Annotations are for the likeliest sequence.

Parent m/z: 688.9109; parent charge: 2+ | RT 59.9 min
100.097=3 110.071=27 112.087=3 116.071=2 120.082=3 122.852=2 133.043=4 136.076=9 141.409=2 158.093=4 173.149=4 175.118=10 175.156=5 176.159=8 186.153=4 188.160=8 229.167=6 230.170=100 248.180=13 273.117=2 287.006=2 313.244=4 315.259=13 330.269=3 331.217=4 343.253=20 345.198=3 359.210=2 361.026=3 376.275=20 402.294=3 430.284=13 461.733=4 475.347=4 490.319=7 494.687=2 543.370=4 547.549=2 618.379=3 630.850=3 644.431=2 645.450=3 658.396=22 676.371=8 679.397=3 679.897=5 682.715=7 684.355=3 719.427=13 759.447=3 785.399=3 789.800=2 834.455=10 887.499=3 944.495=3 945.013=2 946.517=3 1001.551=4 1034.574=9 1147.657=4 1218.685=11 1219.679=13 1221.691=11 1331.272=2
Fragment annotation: y1 at 376.28 | y2 at 490.32 | y3 at 618.38 | y4 at 719.43 | y5 at 834.46 | y7 at 1034.57 | b1 at 343.25 | b2 at 430.28 | b3 at 543.37 | b4 at 658.40 | b5 at 759.45 | b6 at 887.50 | b7 at 1001.55 | a1 at 315.26 | a2 at 402.29 | precursor-H2O++ at 679.90 | whole tag at 230.17
Sequence: (tmt)-LSIN(deam)TQNK(tmt) [0.99]
Molecular formula: C54[13C]8H107N13[15N]2O19
Monoisotopic mass: 1375.8077 Da
Backbone bonds with an ion: 7 of 7
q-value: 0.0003
Taxon: Bos taurus
Measured neutral mass: 1375.807 Da
Stretches of unproven order: none

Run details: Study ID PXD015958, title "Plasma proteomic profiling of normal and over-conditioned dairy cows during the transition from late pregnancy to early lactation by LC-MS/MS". The sample under study is from Bos taurus. The protease here was trypsin. Run on Q Exactive Plus.